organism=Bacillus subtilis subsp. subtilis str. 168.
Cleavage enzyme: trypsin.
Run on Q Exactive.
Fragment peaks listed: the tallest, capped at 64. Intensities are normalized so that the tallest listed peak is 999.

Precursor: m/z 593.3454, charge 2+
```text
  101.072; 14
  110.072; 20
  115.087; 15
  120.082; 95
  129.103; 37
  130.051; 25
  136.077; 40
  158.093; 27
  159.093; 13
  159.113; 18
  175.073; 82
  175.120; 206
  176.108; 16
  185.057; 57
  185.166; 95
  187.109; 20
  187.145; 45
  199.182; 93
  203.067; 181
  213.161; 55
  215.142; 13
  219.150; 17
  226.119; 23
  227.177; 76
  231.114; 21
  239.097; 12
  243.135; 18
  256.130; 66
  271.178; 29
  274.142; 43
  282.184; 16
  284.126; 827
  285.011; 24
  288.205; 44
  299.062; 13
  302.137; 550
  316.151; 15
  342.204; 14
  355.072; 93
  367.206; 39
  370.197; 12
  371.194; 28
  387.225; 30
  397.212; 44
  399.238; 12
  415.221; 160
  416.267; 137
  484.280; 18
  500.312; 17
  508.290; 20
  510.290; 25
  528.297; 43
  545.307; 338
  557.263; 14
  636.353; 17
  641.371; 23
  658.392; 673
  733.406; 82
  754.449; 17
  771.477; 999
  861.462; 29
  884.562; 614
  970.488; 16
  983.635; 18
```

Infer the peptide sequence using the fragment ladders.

The 2+ precursor at m/z 593.3454 corresponds to a neutral mass of 1184.676 Da.

y ions, from the C-terminus, starting at water plus a proton (19.018):
y1 175.120: +156.102 = R
y2 288.205: +113.085 = L/I
y3 416.267: +128.062 = Q
y4 545.307: +129.040 = E
y5 658.392: +113.085 = L/I
y6 771.477: +113.085 = L/I
y7 884.562: +113.085 = L/I
y8 983.635: +99.073 = V
The last y ion falls 202.05 short of MH+, which corresponds to perhaps D + S (order unknown)

b ladder, starting at 1.007 for a proton, read from the N-terminus:
b2 203.067: +202.060 = perhaps A + M, or C + V, or D + S (order unknown)
b3 302.137: +99.070 = V
b4 415.221: +113.084 = L/I

Putting the steps together: [202.060 Da]VLLLEQLR. This is not a full sequence. Any L could be I.

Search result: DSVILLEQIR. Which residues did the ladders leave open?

202.060 Da is DS, whose residues add up to 202.059.
Whole peptide: calculated 1184.676 Da, measured 1184.676.

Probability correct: 99%
Interpreted peaks: 175.120 -> y(1), 288.205 -> y(2), 416.267 -> y(3), 545.307 -> y(4), 658.392 -> y(5), 771.477 -> y(6), 884.562 -> y(7), 983.635 -> y(8), 203.067 -> b(2), 302.137 -> b(3), 415.221 -> b(4), 158.093 -> y(1)-NH3, 271.178 -> y(2)-NH3, 399.238 -> y(3)-NH3, 641.371 -> y(5)-NH3, 754.449 -> y(6)-NH3, 185.057 -> b(2)-H2O, 284.126 -> b(3)-H2O, 397.212 -> b(4)-H2O, 510.290 -> b(5)-H2O, 175.073 -> a(2), 274.142 -> a(3), 387.225 -> a(4), 159.113 -> int SV-CO, 185.166 -> int VI-CO, 187.109 -> int SV, 199.182 -> int IL-CO, 213.161 -> int VI, 215.142 -> int LE-CO, 227.177 -> int IL, 243.135 -> int LE, 371.194 -> int LEQ, 484.280 -> int LLEQ, 101.072 -> immonium Q